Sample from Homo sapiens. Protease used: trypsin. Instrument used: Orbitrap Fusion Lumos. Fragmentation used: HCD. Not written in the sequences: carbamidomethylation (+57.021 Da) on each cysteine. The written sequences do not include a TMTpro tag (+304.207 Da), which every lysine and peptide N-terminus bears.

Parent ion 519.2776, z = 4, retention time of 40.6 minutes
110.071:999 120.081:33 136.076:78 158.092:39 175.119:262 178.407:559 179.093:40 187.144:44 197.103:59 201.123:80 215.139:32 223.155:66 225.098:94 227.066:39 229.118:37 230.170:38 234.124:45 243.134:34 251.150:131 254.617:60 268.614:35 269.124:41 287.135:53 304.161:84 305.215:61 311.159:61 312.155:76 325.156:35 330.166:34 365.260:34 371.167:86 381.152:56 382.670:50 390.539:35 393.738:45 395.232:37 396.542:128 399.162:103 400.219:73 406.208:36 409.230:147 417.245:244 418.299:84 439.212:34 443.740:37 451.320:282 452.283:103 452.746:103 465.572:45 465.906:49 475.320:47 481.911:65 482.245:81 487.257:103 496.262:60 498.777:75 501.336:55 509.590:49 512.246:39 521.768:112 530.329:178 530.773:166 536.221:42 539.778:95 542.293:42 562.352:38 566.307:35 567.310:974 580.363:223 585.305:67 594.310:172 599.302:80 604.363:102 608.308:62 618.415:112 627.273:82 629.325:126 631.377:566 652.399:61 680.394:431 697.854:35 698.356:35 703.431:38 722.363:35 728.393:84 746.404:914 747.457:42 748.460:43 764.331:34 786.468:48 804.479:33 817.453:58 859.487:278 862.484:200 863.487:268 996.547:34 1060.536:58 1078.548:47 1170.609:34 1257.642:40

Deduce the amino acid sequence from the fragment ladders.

The 4+ precursor at m/z 519.2776 corresponds to a neutral mass of 2073.081 Da.

In the y series, reading runs from the C-terminus and begins at water plus a proton (19.018):
y1 175.119: +156.101 = R
y2 304.161: +129.042 = E
y3 417.245: +113.084 = L/I
y4 530.329: +113.084 = L/I
y5 631.377: +101.048 = T
y6 746.404: +115.027 = D
y7 859.487: +113.083 = L/I
y8 996.547: +137.060 = H
y10 1170.609: +174.062 = tentatively S + S
y11 1257.642: +87.033 = S
Going from the last y ion to the whole peptide (MH+): 816.45 = a gap, left open

Start at 1.007 (a proton) and follow the b series from the N-terminus:
b1 452.283: +451.276 = F with the terminal +304.21
b2 567.310: +115.027 = D
b3 680.394: +113.084 = L/I
b4 817.453: +137.059 = H
b? 1078.548: +261.095 = perhaps C(+57.02) + T, or F + N, or M(+15.99) + N (order unknown)

These steps get as far as FDLHS[gap 174.062]HLDTLLER, leaving the gaps open. Each L may be isoleucine.

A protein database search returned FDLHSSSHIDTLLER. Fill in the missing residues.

174.062 = SS (calculated 174.064)
Whole peptide: calculated 2073.082 Da, measured 2073.081.

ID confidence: 99%
Peak annotations: immonium H = 110.071, immonium F = 120.081, y1-NH3+ = 158.092, y1+ = 175.119, int TL-CO = 187.144, int HS-CO = 197.103, int DL-CO = 201.123, int TL = 215.139, int LH-CO = 223.155, int HS = 225.098, int DL = 229.118, int LE = 243.134, int LH = 251.150, y2-NH3+ = 287.135, y2+ = 304.161, tag ion = 305.215, int IDT-H2O = 312.155, int IDT = 330.166, int HSSS = 399.162, y3-NH3+ = 400.219, b4++ = 409.230, y3+ = 417.245, b5-H2O++ = 443.740, b1+ = 452.283, b5++ = 452.746, y12+++ = 465.572, y12+++ 13C = 465.906, b10+++ = 481.911, b10+++ 13C = 482.245, b6-H2O++ = 487.257, b6++ = 496.262, y8++ = 498.777, y4+ = 530.329, b7-H2O++ = 530.773, b7++ = 539.778, y9++ = 542.293, b2+ = 567.310, b8-H2O++ = 599.302, b8++ = 608.308, y11++ = 629.325, y5+ = 631.377, a3+ = 652.399, b3+ = 680.394, y12++ = 697.854, y12++ 13C = 698.356, b10++ = 722.363, y6-H2O+ = 728.393, y6+ = 746.404, b4+ = 817.453, y7+ = 859.487, y8+ = 996.547, b7-H2O+ = 1060.536, b7+ = 1078.548, y10+ = 1170.609, y11+ = 1257.642